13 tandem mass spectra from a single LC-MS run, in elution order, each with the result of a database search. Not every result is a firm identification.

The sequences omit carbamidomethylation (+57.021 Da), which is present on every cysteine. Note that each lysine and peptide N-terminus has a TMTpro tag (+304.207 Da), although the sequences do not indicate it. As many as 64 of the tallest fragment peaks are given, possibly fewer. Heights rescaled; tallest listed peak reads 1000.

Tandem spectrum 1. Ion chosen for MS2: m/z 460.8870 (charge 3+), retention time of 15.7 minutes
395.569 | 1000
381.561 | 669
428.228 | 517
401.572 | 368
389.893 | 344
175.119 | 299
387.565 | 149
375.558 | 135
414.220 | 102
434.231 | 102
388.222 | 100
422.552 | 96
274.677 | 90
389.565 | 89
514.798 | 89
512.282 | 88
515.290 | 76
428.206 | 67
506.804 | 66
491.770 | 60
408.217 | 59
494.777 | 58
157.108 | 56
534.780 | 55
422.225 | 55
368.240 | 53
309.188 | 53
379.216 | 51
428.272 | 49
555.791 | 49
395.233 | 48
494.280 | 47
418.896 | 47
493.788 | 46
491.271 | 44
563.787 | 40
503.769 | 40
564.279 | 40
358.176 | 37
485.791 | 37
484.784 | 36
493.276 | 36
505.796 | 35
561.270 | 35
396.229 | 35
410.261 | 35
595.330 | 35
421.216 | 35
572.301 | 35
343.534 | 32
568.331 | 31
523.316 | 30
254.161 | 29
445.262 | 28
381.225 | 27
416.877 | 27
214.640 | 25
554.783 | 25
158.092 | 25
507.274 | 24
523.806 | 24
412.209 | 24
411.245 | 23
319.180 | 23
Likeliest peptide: no reliable match

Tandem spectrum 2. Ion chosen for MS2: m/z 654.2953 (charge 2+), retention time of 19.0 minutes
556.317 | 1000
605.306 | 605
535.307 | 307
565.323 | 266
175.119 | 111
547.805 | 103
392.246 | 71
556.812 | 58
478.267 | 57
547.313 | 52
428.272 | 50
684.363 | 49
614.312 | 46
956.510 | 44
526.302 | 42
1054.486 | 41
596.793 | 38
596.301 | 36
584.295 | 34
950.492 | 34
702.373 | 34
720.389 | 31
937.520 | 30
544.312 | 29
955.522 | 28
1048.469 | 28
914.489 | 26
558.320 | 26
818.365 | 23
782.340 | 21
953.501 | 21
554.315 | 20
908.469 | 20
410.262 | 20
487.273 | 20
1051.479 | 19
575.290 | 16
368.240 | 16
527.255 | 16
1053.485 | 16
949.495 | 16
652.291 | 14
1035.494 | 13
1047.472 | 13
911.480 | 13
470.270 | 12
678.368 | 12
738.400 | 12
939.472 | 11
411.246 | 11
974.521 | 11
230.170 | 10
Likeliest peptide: SPS(ph)GS(ph)PRR
Probability correct: 45%
Not ruled out: S(ph)PSGS(ph)PRR 25%
Interpreted peaks (best match):
| m/z | ion |
|---|---|
| 175.119 | y1 |
| 392.246 | b1 |
| 410.262 | y3-H2O |
| 411.246 | y3-NH3 |
| 428.272 | y3 |
| 554.315 | y5-H3PO4 |
| 558.320 | b3-H3PO4 |
| 605.306 | prec-H3PO4^2 |
| 652.291 | y5 |
| 782.340 | b5-H3PO4 |
| 818.365 | y7-H3PO4 |
| 1035.494 | b7-H3PO4 |

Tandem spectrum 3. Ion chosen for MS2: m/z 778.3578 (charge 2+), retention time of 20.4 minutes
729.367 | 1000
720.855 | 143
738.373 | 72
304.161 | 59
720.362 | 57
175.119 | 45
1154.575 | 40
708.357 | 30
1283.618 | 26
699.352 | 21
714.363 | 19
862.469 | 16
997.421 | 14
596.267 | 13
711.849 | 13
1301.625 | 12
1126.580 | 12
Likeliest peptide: RS(ph)STGSYEER
Probability correct: 30%
Not ruled out: RSSTGS(ph)YEER 25%; RSS(ph)TGSYEER 20%; RSST(ph)GSYEER 15%
Interpreted peaks (best match):
| m/z | ion |
|---|---|
| 175.119 | y1 |
| 304.161 | y2 |
| 596.267 | y4 |
| 729.367 | prec-H3PO4^2 |
| 862.469 | b6-H3PO4 |
| 997.421 | y9-H3PO4 |
| 1154.575 | b8-H3PO4 |
| 1283.618 | b9-H3PO4 |

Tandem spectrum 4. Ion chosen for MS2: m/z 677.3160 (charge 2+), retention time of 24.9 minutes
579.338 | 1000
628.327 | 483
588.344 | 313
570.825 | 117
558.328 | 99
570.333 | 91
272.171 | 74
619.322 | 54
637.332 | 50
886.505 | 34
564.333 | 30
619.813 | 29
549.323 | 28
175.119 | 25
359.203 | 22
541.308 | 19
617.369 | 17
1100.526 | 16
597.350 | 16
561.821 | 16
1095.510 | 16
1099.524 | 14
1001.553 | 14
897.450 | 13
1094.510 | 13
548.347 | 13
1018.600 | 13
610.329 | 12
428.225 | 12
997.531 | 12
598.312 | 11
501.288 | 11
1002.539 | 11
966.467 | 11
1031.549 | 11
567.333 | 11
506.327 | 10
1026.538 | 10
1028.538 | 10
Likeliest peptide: SRS(ph)LS(ph)SPR
Probability correct: 80%
Not ruled out: S(ph)RSLS(ph)SPR 10%; SRS(ph)LSS(ph)PR 5%
Interpreted peaks (best match):
| m/z | ion |
|---|---|
| 175.119 | y1 |
| 272.171 | y2 |
| 359.203 | y3 |
| 428.225 | y4-H3PO4 |
| 541.308 | y5-H3PO4 |
| 548.347 | b2 |
| 617.369 | b3-H3PO4 |
| 628.327 | prec-H3PO4^2 |
| 897.450 | b5-H3PO4 |

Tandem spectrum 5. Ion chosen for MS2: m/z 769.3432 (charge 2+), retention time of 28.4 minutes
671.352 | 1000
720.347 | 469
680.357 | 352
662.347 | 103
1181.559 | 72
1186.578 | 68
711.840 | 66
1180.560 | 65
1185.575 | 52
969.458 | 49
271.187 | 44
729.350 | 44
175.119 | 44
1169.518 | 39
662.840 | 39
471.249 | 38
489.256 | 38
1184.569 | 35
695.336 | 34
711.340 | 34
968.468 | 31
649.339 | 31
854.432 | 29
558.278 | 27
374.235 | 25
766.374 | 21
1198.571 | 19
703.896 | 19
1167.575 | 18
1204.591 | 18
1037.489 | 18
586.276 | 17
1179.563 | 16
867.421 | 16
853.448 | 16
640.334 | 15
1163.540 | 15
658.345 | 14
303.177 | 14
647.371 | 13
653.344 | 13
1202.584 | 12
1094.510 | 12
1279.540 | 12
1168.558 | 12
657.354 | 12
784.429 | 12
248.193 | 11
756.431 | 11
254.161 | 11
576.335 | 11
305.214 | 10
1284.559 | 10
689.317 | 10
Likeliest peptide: none found

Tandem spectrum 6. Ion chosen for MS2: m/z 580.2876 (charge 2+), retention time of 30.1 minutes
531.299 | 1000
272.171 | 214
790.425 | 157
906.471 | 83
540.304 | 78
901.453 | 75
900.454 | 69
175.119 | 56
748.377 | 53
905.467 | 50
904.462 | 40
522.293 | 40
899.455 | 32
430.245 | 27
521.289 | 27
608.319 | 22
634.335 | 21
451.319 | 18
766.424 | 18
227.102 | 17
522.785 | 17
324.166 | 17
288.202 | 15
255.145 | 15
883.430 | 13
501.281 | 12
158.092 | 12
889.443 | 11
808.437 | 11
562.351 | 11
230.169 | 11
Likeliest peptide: SESLS(ph)PR
Probability correct: 45%
Interpreted peaks:
| m/z | ion |
|---|---|
| 158.092 | y1-NH3 |
| 175.119 | y1 |
| 255.145 | y2-NH3 |
| 272.171 | y2 |
| 521.289 | b2 |
| 531.299 | prec-H3PO4^2 |
| 608.319 | b3 |
| 790.425 | b5-H3PO4 |

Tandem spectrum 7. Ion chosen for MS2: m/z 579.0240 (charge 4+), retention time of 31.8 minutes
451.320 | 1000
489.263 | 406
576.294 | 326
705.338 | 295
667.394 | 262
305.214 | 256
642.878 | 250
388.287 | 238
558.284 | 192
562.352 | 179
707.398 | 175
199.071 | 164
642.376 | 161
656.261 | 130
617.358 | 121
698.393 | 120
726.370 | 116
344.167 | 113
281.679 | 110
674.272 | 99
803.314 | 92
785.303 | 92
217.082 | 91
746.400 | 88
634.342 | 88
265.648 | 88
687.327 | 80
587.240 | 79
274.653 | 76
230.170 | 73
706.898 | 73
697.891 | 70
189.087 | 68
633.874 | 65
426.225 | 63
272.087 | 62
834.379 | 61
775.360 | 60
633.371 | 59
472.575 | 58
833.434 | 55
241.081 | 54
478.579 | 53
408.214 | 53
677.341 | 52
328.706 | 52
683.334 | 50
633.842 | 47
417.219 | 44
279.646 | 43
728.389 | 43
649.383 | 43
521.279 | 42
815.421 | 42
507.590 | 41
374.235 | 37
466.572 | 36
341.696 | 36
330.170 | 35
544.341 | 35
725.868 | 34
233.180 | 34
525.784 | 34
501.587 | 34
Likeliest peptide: S(ph)DSEEKS(ph)DSEK
Probability correct: 95%
PTMs: phosphorylation on S1 and phosphorylation on S7 | Monoisotopic mass: 2312.0644 Da | Precursor mass error: +1.1 ppm | Bond coverage: 5 of 10 | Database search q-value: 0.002 | Stretches of unproven order: S1-D2, E5-D8, S9-E10
Interpreted peaks:
| m/z | ion |
|---|---|
| 189.087 | internal-SE-CO |
| 199.071 | internal-SE-H2O |
| 217.082 | internal-SE |
| 281.679 | y2-H2O^2 |
| 305.214 | intact tag |
| 426.225 | y5-H3PO4^2 |
| 451.320 | y1 |
| 489.263 | b2-H3PO4 |
| 562.352 | y2-H2O |
| 587.240 | b2 |
| 633.842 | b6-H3PO4^2 |
| 642.376 | y6-H3PO4^2 |
| 642.878 | y6-H3PO4^2 iso1 |
| 649.383 | y3-H2O |
| 656.261 | b3-H2O |
| 667.394 | y3 |
| 674.272 | b3 |
| 705.338 | b4-H3PO4 |
| 706.898 | y7-H3PO4^2 |
| 785.303 | b4-H2O |
| 803.314 | b4 |
| 834.379 | b5-H3PO4 |

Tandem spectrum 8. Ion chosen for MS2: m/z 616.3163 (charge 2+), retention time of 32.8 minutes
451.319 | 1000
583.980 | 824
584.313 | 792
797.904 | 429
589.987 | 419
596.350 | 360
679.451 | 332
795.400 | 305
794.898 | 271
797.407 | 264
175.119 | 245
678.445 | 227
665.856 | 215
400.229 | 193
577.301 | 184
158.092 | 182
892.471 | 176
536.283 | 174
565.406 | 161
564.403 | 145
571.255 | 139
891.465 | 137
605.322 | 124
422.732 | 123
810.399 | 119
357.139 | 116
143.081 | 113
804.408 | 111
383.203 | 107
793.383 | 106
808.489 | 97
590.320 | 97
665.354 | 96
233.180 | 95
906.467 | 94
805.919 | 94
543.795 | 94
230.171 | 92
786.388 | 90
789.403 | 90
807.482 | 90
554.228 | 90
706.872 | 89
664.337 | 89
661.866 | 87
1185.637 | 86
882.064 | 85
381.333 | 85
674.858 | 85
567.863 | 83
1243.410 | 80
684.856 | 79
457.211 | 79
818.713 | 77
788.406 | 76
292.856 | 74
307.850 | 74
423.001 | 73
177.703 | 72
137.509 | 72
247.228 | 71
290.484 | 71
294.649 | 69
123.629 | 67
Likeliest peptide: unassigned

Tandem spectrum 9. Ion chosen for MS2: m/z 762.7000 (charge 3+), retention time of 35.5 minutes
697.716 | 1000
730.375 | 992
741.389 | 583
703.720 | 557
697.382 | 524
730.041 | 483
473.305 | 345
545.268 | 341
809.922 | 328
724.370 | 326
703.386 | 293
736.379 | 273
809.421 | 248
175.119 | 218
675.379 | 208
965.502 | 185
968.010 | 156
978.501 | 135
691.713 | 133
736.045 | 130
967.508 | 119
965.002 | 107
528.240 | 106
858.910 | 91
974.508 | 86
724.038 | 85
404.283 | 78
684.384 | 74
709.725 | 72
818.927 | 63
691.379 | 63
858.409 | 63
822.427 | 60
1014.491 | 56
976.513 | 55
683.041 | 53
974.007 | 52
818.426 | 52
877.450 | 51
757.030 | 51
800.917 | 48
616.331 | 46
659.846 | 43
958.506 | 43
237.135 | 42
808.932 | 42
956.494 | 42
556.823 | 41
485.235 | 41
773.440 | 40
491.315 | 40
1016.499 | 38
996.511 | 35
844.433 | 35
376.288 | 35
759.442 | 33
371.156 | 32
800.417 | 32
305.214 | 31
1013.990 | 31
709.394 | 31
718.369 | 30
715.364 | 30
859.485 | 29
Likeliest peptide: VS(ph)PTTSPRPAS(ph)PVPGSER
Probability correct: 80%
Not ruled out: VSPT(ph)TSPRPAS(ph)PVPGSER 5%
Interpreted peaks (best match):
| m/z | ion |
|---|---|
| 175.119 | y1 |
| 305.214 | intact tag |
| 371.156 | internal-PGSE |
| 376.288 | a1 |
| 404.283 | b1 |
| 473.305 | b2-H3PO4 |
| 528.240 | y5-NH3 |
| 545.268 | y5 |
| 556.823 | b8-H3PO4^2 |
| 616.331 | y12-H3PO4^2 |
| 659.846 | y13-H3PO4^2 |
| 724.370 | y7-NH3 |
| 730.041 | prec-H3PO4^3 |
| 730.375 | prec-H3PO4^3 iso1 |
| 741.389 | y7 |
| 757.030 | prec-NH3^3 |
| 809.421 | y16-H3PO4^2 |
| 809.922 | y16-H3PO4^2 iso1 |
| 822.427 | b13-H3PO4^2 |
| 858.409 | y16^2 |
| 858.910 | y16^2 iso1 |
| 859.485 | b6-H3PO4 |
| 978.501 | y10-H3PO4 |

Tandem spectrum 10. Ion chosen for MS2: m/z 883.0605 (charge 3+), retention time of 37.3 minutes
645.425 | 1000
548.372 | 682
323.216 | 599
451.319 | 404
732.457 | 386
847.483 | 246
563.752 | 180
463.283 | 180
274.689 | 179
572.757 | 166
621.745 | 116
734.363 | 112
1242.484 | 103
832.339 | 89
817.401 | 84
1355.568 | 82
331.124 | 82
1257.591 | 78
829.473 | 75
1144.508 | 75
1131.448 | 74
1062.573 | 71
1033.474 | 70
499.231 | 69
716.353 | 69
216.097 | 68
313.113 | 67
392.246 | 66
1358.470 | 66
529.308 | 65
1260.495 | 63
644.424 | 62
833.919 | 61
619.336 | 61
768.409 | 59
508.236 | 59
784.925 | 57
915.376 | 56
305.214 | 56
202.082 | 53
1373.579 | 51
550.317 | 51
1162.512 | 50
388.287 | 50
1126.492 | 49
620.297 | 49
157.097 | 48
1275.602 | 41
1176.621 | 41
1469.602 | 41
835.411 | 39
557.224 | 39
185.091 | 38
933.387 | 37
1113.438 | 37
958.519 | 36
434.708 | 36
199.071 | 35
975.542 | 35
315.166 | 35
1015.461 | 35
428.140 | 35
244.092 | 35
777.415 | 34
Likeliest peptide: SASS(ph)DTS(ph)EELNSQDSPPK
Probability correct: 95%
PTMs: phosphorylation on S4 and phosphorylation on S7 | Monoisotopic mass: 2646.1596 Da | Precursor mass error: +0.0 ppm | Bond coverage: 14 of 17 | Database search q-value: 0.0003 | Stretches of unproven order: S4-D5, S7-E9
Interpreted peaks:
| m/z | ion |
|---|---|
| 157.097 | internal-SP-CO |
| 185.091 | internal-SP |
| 202.082 | internal-NS |
| 216.097 | internal-SQ |
| 244.092 | internal-QD |
| 274.689 | y2^2 |
| 305.214 | intact tag |
| 313.113 | internal-SQD-H2O |
| 315.166 | internal-LNS |
| 323.216 | y3^2 |
| 331.124 | internal-SQD |
| 392.246 | b1 |
| 451.319 | y1 |
| 463.283 | b2 |
| 548.372 | y2 |
| 550.317 | b3 |
| 619.336 | b4-H3PO4 |
| 645.425 | y3 |
| 732.457 | y4 |
| 734.363 | b5-H3PO4 |
| 829.473 | y5-H2O |
| 832.339 | b5 |
| 835.411 | b6-H3PO4 |
| 847.483 | y5 |
| 915.376 | b6-H2O |
| 933.387 | b6 |
| 958.519 | y6-NH3 |
| 975.542 | y6 |
| 1062.573 | y7 |
| 1131.448 | b8-H3PO4 |
| 1176.621 | y8 |
| 1260.495 | b9-H3PO4 |
| 1358.470 | b9 |
| 1373.579 | b10-H3PO4 |

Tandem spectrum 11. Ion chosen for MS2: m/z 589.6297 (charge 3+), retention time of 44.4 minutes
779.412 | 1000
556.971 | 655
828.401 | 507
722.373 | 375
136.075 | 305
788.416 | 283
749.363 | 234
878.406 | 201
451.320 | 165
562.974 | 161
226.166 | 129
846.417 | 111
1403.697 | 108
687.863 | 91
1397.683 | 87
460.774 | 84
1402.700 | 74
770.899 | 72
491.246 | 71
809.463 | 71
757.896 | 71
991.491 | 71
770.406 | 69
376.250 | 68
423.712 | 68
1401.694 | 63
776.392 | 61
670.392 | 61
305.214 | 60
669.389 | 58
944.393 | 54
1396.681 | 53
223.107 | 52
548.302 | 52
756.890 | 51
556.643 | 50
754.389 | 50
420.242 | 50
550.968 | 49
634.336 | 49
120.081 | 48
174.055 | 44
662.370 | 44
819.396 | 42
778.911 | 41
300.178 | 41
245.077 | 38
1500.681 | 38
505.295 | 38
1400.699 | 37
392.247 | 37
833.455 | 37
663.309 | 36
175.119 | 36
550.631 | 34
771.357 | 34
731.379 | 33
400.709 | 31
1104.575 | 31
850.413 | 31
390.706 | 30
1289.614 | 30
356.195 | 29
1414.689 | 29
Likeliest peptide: no reliable match

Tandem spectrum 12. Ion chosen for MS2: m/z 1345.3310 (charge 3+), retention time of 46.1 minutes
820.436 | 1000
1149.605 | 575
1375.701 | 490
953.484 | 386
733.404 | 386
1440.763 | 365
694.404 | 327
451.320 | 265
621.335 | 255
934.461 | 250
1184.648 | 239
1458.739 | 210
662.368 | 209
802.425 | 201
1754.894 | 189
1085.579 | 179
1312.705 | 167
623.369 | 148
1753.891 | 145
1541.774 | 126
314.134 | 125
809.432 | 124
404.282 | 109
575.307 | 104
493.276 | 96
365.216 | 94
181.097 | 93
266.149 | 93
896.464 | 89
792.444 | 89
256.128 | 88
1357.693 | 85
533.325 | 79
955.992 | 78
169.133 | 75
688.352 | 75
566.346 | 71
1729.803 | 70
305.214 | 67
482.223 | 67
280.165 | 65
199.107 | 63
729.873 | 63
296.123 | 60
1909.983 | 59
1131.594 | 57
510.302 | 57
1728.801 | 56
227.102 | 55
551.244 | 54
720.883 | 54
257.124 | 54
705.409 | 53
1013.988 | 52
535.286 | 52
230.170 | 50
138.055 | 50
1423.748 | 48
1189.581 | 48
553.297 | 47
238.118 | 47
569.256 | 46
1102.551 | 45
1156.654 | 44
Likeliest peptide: VEEASPPAVQQPTDPASPTVATT(ph)PEPVGSDAGDK
Probability correct: 95%
PTMs: phosphorylation on T23 | Monoisotopic mass: 4032.9702 Da | Precursor mass error: +0.2 ppm | Bond coverage: 20 of 33 | Stretches of unproven order: P6-A8, P12-D14, P15-V20, A21-T23, P24-E25, P26-V27
Interpreted peaks:
| m/z | ion |
|---|---|
| 181.097 | internal-PT-H2O |
| 199.107 | internal-PT |
| 227.102 | internal-PE |
| 238.118 | internal-ASP-H2O |
| 256.128 | internal-ASP |
| 257.124 | internal-QQ |
| 266.149 | internal-PPA |
| 296.123 | internal-PTD-H2O |
| 305.214 | intact tag |
| 314.134 | internal-PTD |
| 365.216 | internal-PPAV |
| 404.282 | b1 |
| 451.320 | y1 |
| 482.223 | internal-PTDPA |
| 493.276 | internal-PPAVQ |
| 533.325 | b2 |
| 553.297 | internal-PASPTV |
| 566.346 | y2 |
| 569.256 | internal-PTDPAS |
| 575.307 | y9^2 |
| 621.335 | internal-PPAVQQ |
| 623.369 | y3 |
| 662.368 | b3 |
| 688.352 | y11^2 |
| 694.404 | y4 |
| 705.409 | a4 |
| 729.873 | y12-H3PO4^2 |
| 733.404 | b4 |
| 792.444 | a5 |
| 802.425 | b5-H2O |
| 809.432 | y5 |
| 820.436 | b5 |
| 896.464 | y6 |
| 953.484 | y7 |
| 1085.579 | b8 |
| 1131.594 | y9-H2O |
| 1149.605 | y9 |
| 1156.654 | a9 |
| 1184.648 | b9 |
| 1312.705 | b10 |
| 1357.693 | y11-H2O |
| 1375.701 | y11 |
| 1423.748 | b11-NH3 |
| 1440.763 | b11 |
| 1458.739 | y12-H3PO4 |
| 1728.801 | y14 |
| 1729.803 | y14 iso1 |
| 1753.891 | b14 |
| 1754.894 | b14 iso1 |

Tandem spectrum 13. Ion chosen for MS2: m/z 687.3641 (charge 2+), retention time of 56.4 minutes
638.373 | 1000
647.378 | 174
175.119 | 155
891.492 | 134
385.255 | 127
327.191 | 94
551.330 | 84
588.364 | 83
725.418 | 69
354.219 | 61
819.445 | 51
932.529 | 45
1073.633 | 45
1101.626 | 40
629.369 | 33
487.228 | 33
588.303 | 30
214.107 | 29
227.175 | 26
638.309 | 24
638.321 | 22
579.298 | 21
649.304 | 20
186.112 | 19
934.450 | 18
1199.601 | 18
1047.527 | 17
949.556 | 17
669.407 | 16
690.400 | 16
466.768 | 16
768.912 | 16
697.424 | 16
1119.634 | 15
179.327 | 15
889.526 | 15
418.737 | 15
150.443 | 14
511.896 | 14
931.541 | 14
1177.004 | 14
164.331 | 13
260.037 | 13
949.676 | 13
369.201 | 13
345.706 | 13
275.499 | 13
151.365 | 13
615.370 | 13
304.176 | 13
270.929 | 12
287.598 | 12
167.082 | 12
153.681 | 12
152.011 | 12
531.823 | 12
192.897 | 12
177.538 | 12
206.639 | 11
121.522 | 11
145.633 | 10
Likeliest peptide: unidentified

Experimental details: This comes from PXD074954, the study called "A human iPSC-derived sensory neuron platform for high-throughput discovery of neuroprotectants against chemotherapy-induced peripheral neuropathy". This one is from Homo sapiens. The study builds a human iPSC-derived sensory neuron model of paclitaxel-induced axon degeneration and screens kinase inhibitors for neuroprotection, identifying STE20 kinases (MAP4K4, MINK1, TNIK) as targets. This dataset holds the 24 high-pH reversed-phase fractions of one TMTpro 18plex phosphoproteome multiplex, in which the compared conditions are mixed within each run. Experimental condition: run type: fraction series; extract: Fe-NTA phosphopeptide enrichment; fraction: 7. The peptides come from proteins digested with trypsin. MS2 spectra: HCD, acquired on Orbitrap Ascend.